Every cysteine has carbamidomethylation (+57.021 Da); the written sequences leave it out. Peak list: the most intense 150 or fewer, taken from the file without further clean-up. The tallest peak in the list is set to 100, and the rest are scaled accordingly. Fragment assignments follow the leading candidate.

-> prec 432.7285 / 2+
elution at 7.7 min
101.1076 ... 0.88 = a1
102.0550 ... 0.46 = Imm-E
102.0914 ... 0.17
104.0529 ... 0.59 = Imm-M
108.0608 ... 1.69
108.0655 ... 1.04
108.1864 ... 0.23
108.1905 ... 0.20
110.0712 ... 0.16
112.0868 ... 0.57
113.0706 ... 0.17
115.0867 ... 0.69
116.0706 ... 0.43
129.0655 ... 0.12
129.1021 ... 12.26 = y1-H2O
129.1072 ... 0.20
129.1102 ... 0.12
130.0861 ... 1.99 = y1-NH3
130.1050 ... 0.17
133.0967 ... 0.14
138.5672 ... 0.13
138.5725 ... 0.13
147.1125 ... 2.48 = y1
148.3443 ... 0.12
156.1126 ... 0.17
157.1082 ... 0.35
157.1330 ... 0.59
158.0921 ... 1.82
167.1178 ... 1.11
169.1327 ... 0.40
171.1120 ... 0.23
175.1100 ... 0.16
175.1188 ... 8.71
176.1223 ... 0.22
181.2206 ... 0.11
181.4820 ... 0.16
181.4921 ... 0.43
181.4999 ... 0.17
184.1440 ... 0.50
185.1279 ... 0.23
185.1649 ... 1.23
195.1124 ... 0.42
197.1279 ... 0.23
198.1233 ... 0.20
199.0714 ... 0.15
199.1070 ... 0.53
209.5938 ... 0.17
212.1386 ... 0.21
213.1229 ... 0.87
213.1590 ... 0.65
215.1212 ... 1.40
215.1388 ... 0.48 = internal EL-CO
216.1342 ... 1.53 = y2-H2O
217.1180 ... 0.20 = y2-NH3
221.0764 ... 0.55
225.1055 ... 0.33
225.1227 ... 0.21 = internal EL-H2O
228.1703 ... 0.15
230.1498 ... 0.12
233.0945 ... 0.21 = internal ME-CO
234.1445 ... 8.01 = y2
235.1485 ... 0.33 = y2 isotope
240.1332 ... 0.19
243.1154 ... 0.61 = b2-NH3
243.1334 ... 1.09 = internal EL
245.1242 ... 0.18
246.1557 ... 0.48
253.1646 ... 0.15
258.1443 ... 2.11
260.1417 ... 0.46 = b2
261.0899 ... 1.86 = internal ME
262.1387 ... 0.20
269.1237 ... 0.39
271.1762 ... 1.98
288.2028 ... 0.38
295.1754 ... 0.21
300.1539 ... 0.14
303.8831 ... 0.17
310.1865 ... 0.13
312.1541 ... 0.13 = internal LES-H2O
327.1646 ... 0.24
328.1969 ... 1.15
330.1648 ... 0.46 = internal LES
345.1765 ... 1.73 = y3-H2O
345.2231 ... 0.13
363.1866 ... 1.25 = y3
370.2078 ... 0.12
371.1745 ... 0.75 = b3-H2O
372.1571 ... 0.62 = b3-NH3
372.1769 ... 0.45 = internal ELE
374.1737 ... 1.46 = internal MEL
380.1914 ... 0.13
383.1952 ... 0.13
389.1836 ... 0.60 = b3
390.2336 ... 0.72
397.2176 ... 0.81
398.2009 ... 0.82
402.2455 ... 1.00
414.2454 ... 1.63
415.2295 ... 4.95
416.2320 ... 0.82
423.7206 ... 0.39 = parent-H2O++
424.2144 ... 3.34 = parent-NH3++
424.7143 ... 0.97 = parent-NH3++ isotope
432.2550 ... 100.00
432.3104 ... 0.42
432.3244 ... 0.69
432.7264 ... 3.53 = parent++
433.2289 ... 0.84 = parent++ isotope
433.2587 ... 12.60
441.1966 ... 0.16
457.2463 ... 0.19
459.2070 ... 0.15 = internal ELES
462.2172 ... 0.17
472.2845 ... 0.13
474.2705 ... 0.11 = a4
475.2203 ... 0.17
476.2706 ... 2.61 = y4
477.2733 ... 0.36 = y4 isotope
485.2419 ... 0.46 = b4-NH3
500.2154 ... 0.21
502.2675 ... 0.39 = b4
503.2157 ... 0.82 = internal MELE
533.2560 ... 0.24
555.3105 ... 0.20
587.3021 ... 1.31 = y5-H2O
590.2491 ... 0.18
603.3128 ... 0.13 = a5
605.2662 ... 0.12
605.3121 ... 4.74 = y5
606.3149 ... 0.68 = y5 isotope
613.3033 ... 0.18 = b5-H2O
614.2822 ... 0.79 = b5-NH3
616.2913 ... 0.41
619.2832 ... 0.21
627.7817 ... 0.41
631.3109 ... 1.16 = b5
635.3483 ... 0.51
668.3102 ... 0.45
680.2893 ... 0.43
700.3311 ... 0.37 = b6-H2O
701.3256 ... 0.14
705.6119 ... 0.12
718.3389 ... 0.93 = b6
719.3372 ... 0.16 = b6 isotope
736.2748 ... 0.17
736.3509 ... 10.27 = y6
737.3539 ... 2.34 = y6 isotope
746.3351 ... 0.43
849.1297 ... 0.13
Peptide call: KMELESK
Certainty: 99%
PTMs: none
Elemental formula: C36H65N9O13S
Theoretical neutral mass: 863.4423 Da
Precursor error: +0.2 ppm
Intensity explained: 32%
Bonds covered: 6 of 6
Protein match: Ryanodine receptor 2 (RYR2, Q92736)
Protein's organism: Homo sapiens

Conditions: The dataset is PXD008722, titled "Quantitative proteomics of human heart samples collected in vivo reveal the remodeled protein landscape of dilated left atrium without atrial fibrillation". Material from Homo sapiens was analysed. The digesting enzyme was trypsin. Note that the data were acquired on Q Exactive with HCD fragmentation.